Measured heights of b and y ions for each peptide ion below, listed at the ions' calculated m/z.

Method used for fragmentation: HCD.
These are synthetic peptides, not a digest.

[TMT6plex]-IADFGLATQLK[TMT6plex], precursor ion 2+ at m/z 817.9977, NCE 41
[343.254] 51 <b1>,
[376.276] 56 <y1>,
[414.291] 26 <b2>,
[489.360] 29 <y2>,
[529.318] 100 <b3>,
[617.418] 15 <y3>,
[676.387] 19 <b4>,
[718.466] 20 <y4>,
[733.408] 48 <b5>,
[789.503] 17 <y5>,
[846.492] 30 <b6>,
[902.587] 5 <y6>,
[917.529] 21 <b7>,
[959.609] 8 <y7>,
[1018.577] 9 <b8>,
[1106.677] 10 <y8>,
[1146.636] 6 <b9>,
[1221.704] 3 <y9>,
[1259.720] 2 <b10>,
[1292.741] 6 <y10>

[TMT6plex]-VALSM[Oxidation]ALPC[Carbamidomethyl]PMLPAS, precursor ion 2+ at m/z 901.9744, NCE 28
[274.140] 62 <y3>,
[329.239] 2 <b1>,
[387.224] 8 <y4>,
[513.360] 3 <b3>,
[600.392] 2 <b4>,
[615.317] 7 <y6>,
[747.427] 2 <b5>,
[818.464] 16 <b6>,
[872.400] 8 <y8>,
[931.548] 100 <b7>,
[1188.632] 23 <b9>,
[1416.725] 7 <b11>,
[1529.809] 20 <b12>

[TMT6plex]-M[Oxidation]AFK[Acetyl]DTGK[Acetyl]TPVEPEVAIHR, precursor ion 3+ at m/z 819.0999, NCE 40
[175.119] 49 <y1>,
[312.178] 19 <y2>,
[377.206] 13 <b1>,
[425.262] 9 <y3>,
[448.243] 18 <b2>,
[496.299] 23 <y4>,
[595.367] 29 <y5>,
[724.410] 9 <y6>,
[765.417] 11 <b4>,
[821.463] 100 <y7>,
[880.444] 16 <b5>,
[950.505] 25 <y8>,
[981.491] 5 <b6>,
[1049.574] 13 <y9>,
[1146.627] 54 <y10>,
[1247.674] 8 <y11>

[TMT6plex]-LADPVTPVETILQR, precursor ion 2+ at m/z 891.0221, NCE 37
[175.119] 12 <y1>,
[303.178] 2 <y2>,
[343.254] 23 <b1>,
[414.291] 16 <b2>,
[416.262] 2 <y3>,
[529.318] 100 <b3>,
[626.371] 3 <b4>,
[630.393] 9 <y5>,
[725.440] 8 <b5>,
[759.436] 2 <y6>,
[826.487] 13 <b6>,
[955.557] 11 <y8>,
[1022.608] 2 <b8>,
[1056.605] 5 <y9>,
[1151.651] 2 <b9>,
[1155.673] 2 <y10>,
[1252.726] 67 <y11>,
[1367.753] 4 <y12>,
[1438.790] 5 <y13>

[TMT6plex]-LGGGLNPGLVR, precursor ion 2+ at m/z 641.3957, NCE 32
[175.119] 70 <y1>,
[274.187] 6 <y2>,
[343.254] 57 <b1>,
[387.271] 2 <y3>,
[400.276] 14 <b2>,
[444.293] 2 <y4>,
[457.297] 8 <b3>,
[514.319] 11 <b4>,
[541.346] 29 <y5>,
[655.389] 9 <y6>,
[741.446] 97 <b6>,
[768.473] 4 <y7>,
[825.494] 8 <y8>,
[838.498] 2 <b7>,
[882.516] 16 <y9>,
[895.520] 34 <b8>,
[939.537] 100 <y10>,
[1008.604] 34 <b9>,
[1107.672] 28 <b10>

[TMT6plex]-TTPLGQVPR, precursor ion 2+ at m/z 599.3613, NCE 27
[175.119] 16 <y1>,
[272.172] 38 <y2>,
[331.218] 71 <b1>,
[371.240] 7 <y3>,
[432.266] 100 <b2>,
[556.320] 11 <y5>,
[642.402] 25 <b4>,
[699.424] 10 <b5>,
[766.457] 72 <y7>,
[827.482] 36 <b6>,
[867.505] 41 <y8>,
[926.551] 72 <b7>

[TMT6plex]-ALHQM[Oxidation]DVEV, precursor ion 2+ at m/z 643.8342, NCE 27
[247.129] 1 <y2>,
[340.208] 5 <b4^2+>,
[413.726] 12 <b5^2+>,
[414.291] 4 <b2>,
[471.239] 57 <b6^2+>,
[520.773] 81 <b7^2+>,
[551.350] 12 <b3>,
[585.295] 100 <b8^2+>,
[608.260] 2 <y5>,
[679.409] 6 <b4>,
[736.318] 1 <y6>,
[826.444] 1 <b5>,
[873.377] 1 <y7>,
[941.471] 3 <b6>,
[1040.540] 3 <b7>

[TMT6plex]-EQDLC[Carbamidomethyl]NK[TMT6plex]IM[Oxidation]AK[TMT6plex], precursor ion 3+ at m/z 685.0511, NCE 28
[602.298] 100 <b3>,
[673.861] 50 <b7^2+>,
[726.428] 100 <y8^2+>,
[730.403] 50 <b8^2+>

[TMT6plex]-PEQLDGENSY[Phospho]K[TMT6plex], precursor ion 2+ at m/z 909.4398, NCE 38
[376.276] 39 <y1>,
[456.266] 29 <b2>,
[584.324] 24 <b3>,
[619.305] 9 <y2>,
[697.408] 11 <b4>,
[706.337] 9 <y3>,
[812.435] 55 <b5>,
[820.380] 13 <y4>,
[869.457] 100 <b6>,
[998.499] 11 <b7>,
[1006.444] 31 <y6>,
[1112.542] 6 <b8>,
[1121.471] 9 <y7>

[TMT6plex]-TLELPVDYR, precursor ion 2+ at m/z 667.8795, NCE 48
[175.119] 73 <y1>,
[331.218] 49 <b1>,
[338.182] 100 <y2>,
[444.302] 33 <b2>,
[453.209] 1 <y3>,
[573.345] 65 <b3>,
[649.330] 2 <y5>,
[686.429] 11 <b4>,
[762.414] 2 <y6>